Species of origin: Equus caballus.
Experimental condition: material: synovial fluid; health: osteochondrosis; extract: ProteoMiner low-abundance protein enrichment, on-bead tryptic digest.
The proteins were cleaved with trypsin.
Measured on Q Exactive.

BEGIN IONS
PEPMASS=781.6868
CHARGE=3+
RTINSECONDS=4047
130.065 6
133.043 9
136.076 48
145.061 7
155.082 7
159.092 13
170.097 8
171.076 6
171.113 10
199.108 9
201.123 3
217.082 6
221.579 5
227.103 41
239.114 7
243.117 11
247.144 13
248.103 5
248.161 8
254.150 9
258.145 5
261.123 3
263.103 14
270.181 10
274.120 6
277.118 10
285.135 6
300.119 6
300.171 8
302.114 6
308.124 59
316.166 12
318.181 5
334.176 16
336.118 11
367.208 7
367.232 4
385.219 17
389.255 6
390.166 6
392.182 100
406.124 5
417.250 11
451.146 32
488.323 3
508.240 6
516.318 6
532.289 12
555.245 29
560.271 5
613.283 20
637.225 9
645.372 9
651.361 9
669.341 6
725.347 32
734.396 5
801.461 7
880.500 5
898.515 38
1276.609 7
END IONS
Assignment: (cam)-DYDWTSELC(cam)SMPGVIFHTK [0.70]
Observed mass: 2342.039 Da
Matched peaks: y2+ +TK (248.161), y3+ +H (385.219), y4+ +F (532.289), y5+ +I (645.372), y7+ +GV (801.461), y8+ +P (898.515), y11+ +C(cam)SM (1276.609), b2+ +(cam)-DY (336.118), b3+ +D (451.146), b4+ +W (637.225), y3-H2O+ (367.208), y8-H2O+ (880.500), a1+ (145.061), a2+ (308.124), int(PGV) (254.150), int(GVI) (270.181), int(PGVI) (367.232), int(GVIF) (417.250), int(PGVIFH) (651.361), C(cam) immonium (133.043), Y immonium (136.076), W immonium (159.092)